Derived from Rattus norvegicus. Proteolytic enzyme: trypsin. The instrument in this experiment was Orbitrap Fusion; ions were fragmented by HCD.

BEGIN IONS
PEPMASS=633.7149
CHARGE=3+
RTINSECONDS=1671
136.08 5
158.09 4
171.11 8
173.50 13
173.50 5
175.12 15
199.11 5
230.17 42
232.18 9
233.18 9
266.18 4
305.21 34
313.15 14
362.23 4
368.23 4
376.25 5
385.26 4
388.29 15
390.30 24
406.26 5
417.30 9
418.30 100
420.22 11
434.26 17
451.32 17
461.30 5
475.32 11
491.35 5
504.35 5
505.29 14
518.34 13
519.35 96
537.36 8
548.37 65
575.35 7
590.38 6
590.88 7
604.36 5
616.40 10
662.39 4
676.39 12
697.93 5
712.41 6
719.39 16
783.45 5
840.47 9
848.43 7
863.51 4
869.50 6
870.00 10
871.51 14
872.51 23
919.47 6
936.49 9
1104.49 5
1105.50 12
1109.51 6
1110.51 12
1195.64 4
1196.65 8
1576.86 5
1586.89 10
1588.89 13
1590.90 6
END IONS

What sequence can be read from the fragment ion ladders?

With m/z 633.7149 and charge 3+, the precursor has a neutral mass of 1898.123 Da.

From the N-terminus, the b series, with one proton (1.007) as its origin:
b1 434.26: +433.25 = E with the terminal +304.21
b2 505.29: +71.03 = A
b3 604.36: +99.07 = V
b4 719.39: +115.03 = D
b5 848.43: +129.04 = E
b6 919.47: +71.04 = A
MH+ minus water minus the last b ion: 961.65 = a gap that this step does not resolve

That gives (tmtpro)-EAVDEA(961.65 Da); these steps do not settle the rest.

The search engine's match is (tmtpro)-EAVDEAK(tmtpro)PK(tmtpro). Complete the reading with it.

961.65: K(tmtpro)PK(tmtpro), 961.657 by calculation
Calculated mass 1898.129 Da; observed 1898.123 Da.

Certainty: 99%
Fragment annotation:
- y1 +K(tmtpro), 451.32
- y2 +P, 548.37
- y5++ +EAK(tmtpro), 590.88
- y7++ +VD, 697.93
- b1 +(tmtpro)-E, 434.26
- b2 +A, 505.29
- b3 +V, 604.36
- b4 +D, 719.39
- b5 +E, 848.43
- b6 +A, 919.47
- b7++ +K(tmtpro), 676.39
- y2-NH3++, 266.18
- a1, 406.26
- tag ion, 305.21